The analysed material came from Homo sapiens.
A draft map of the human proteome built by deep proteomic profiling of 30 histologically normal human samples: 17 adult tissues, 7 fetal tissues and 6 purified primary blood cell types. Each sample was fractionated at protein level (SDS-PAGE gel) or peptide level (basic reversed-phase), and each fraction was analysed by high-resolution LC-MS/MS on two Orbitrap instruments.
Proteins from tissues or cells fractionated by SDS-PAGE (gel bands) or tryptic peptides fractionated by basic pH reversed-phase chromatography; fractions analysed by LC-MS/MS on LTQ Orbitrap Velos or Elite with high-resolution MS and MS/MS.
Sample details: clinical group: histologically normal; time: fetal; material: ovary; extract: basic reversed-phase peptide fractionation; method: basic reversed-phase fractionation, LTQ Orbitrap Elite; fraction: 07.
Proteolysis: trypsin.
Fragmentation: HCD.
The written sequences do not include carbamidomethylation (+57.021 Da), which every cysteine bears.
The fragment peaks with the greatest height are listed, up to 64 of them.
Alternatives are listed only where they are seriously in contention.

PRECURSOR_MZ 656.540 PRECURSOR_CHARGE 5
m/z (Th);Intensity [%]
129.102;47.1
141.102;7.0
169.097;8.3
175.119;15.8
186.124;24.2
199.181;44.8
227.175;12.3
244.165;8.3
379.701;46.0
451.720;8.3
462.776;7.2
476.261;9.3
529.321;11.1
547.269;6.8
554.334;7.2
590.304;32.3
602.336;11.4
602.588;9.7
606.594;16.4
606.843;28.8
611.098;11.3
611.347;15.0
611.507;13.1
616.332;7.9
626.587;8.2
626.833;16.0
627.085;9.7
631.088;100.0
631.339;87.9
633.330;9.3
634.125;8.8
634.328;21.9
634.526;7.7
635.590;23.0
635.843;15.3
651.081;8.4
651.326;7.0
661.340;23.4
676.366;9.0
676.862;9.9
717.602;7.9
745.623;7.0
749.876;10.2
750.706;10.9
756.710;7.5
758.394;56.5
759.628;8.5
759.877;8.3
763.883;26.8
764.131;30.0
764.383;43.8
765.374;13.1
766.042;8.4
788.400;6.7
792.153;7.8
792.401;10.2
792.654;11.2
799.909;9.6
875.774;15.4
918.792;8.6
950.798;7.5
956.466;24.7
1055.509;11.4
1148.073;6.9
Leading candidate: ILGKNEETLREEEEEKKQLSHPANFGPR
Match confidence: 90%
Calculated monoisotopic mass: 3277.6691 Da; Backbone bonds with an ion: 8 of 27; From protein: Small ribosomal subunit protein mS25 (MRPS25, P82663); Measured neutral mass: 3277.664 Da; Order not shown by the fragments: G3-K4, N5-K16, K17-H21, F25-P27
Fragment assignments: 175.12 y1+; 476.26 y4+; 590.30 y5+; 661.34 y6+; 758.39 y7+; 379.70 y7++; 676.37 y12++; 956.47 y24+++; 227.18 b2+; 199.18 a2+; 676.86 y12++ iso1